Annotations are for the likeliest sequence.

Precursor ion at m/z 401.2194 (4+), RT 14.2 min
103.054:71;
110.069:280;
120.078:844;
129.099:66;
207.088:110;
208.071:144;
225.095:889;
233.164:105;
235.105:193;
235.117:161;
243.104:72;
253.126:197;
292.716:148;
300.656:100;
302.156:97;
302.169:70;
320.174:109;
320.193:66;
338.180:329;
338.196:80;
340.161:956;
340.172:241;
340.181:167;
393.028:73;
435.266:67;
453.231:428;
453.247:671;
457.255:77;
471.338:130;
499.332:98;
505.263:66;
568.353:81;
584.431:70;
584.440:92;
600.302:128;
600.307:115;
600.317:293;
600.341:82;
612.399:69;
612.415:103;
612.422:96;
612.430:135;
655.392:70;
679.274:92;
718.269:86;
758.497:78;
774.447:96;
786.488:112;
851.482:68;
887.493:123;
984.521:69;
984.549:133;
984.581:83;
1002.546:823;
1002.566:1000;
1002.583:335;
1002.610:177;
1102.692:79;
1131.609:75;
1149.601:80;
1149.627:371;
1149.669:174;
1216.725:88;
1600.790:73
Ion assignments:
253.126	y2
340.161	y3
453.247	y4
600.317	y5
300.656	y5++
499.332	b4
612.422	b5
786.488	b7
1002.566	b9
1149.627	b10
235.117	y2-H2O
435.266	b8-H2O++
984.549	b9-H2O
1131.609	b10-H2O
471.338	a4
584.431	a5
758.497	a7
207.088	SH-H2O internal
225.095	SH internal
320.174	LSH-H2O internal
338.180	LSH internal
110.069	Imm-H
120.078	Imm-F
Possible identities:
* RKTLISSTDFLSHP, 0.99
Formula: C71H116N20O22
Error: -5.5 ppm
Intensity explained: 57%
Cleavages seen: 7 of 13
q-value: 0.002
Source protein: Low-density lipoprotein receptor-related protein 8 (LRP8, Q14114)
Position in protein: 618-631

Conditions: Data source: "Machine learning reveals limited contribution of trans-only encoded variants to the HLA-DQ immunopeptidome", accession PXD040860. The biological material was derived from Homo sapiens. Take into account that no protease digestion was applied to these peptides. The spectra were recorded on TripleTOF 5600.